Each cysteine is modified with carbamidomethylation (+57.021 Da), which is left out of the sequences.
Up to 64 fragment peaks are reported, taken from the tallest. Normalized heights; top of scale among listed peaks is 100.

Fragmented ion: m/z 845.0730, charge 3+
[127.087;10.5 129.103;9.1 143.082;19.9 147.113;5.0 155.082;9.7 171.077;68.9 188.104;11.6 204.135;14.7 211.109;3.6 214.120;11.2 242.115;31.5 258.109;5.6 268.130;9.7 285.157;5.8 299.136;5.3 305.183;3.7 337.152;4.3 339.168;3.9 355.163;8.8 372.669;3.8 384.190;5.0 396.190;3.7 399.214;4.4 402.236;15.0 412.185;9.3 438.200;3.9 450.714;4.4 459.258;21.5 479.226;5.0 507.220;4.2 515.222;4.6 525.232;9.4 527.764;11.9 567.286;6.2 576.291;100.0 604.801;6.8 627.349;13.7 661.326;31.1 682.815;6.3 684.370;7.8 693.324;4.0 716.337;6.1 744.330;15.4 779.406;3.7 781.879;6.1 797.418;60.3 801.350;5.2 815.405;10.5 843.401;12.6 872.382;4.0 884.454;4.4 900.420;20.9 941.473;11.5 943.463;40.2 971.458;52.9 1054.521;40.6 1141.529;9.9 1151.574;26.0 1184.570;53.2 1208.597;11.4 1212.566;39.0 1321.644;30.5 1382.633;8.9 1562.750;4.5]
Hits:
1. GDRGETGAVGAP[Oxidation]GAP[Oxidation]GPP[Oxidation]GSP[Oxidation]GPAGPTGK: 0.75
Peak labels: 576.291 (y13(2+)), 171.077 (int P[Oxidation]G), 797.418 (y9), 1184.570 (a14), 971.458 (b11), 1054.521 (y12), 943.463 (a11), 1212.566 (b14), 242.115 (int GAP[Oxidation]), 661.326 (y15(2+)), 1321.644 (y15), 1151.574 (y13), 459.258 (y5), 900.420 (b10), 143.082 (int P[Oxidation]G-CO), 744.330 (b8), 402.236 (y4), 204.135 (y2), 627.349 (y7), 843.401 (b9), 527.764 (y12(2+)), 941.473 (y11), 1208.597 (y14), 815.405 (a9), 127.087 (int GP-CO), 1141.529 (b13), 155.082 (int GP), 268.130 (int P[Oxidation]GP), 525.232 (int P[Oxidation]GPP[Oxidation]GS), 412.185 (int P[Oxidation]GAP[Oxidation]G), 129.103 (y1-H2O), 1382.633 (b16), 355.163 (int P[Oxidation]GAP[Oxidation]), 684.370 (y8), 604.801 (y14(2+)), 682.815 (b16-H2O(2+)), 567.286 (y13-H2O(2+)), 716.337 (a8), 781.879 (y18(2+)), 285.157 (int GAVG), 258.109 (int P[Oxidation]GS), 299.136 (int GAP[Oxidation]G), 147.113 (y1), 515.222 (b5), 1562.750 (y18), 884.454 (y10), 399.214 (y9(2+)), 450.714 (b10(2+)), 337.152 (b7(2+)), 438.200 (int P[Oxidation]GPP[Oxidation]G), 339.168 (int AP[Oxidation]GP), 372.669 (b8(2+)), 305.183 (y3), 779.406 (y9-H2O), 396.190 (int P[Oxidation]GPAG), 211.109 (int PP[Oxidation])

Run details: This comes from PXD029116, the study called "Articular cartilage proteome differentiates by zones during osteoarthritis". In terms of species, the sample is from Homo sapiens. Sample conditions: material: articular cartilage; extract: middle zone. Digest: trypsin. Instrument: Q Exactive.